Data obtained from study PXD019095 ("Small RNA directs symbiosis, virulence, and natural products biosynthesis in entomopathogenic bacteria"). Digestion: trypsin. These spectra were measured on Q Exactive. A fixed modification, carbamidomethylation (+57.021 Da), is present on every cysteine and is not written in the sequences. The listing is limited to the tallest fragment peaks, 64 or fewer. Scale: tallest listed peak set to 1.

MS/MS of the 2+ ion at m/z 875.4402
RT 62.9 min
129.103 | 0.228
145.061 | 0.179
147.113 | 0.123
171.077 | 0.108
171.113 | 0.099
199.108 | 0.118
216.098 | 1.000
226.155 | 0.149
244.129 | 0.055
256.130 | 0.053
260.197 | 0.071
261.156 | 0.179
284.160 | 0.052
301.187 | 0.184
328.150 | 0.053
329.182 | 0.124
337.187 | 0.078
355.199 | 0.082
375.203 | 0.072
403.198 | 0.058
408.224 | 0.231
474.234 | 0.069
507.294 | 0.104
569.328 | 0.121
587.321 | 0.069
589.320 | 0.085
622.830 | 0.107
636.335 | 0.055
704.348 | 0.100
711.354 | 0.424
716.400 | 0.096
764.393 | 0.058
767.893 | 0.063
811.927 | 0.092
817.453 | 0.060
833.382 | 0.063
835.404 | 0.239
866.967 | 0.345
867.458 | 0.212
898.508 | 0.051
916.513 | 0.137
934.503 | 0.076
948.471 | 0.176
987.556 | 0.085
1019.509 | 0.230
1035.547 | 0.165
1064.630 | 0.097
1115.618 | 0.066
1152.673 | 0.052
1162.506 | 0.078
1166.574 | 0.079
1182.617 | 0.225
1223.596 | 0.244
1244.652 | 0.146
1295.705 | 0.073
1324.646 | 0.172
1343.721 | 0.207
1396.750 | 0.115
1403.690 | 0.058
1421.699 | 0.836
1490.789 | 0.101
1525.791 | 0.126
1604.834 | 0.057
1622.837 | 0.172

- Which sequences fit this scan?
  SGALPTGFALMDEAELK
Reliability: 0.99

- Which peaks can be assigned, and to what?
  216.098 = b3 | 1421.699 = y13 | 711.354 = y13^2+ | 1223.596 = y11 | 408.224 = b5-H2O | 1019.509 = y9 | 129.103 = y1-H2O | 301.187 = a4 | 145.061 = b2 | 948.471 = y8 | 1324.646 = y12 | 329.182 = b4 | 147.113 = y1 | 199.108 = int PT | 704.348 = y6 | 171.113 = int PT-CO | 589.320 = y5 | 1166.574 = y10 | 260.197 = y2 | 474.234 = int PTGFA | 587.321 = int PTGFAL | 767.893 = y14^2+ | 1403.690 = y13-H2O | 403.198 = int PTGF | 256.130 = int PTG
Likely interfering peptide: KPETLFTVAQEVFNK [z=2] - 226.155 = b2 | 261.156 = y2 | 355.199 = b3 | 507.294 = y4 | 569.328 = b5 | 636.335 = y5 | 716.400 = b6 | 764.393 = y6 | 817.453 = b7 | 916.513 = b8 | 934.503 = y8 | 987.556 = b9 | 1035.547 = y9 | 1115.618 = b10 | 1182.617 = y10 | 1244.652 = b11 | 1295.705 = y11 | 1343.721 = b12 | 1396.750 = y12 | 1490.789 = b13 | 1525.791 = y13 | 1604.834 = b14 | 1622.837 = y14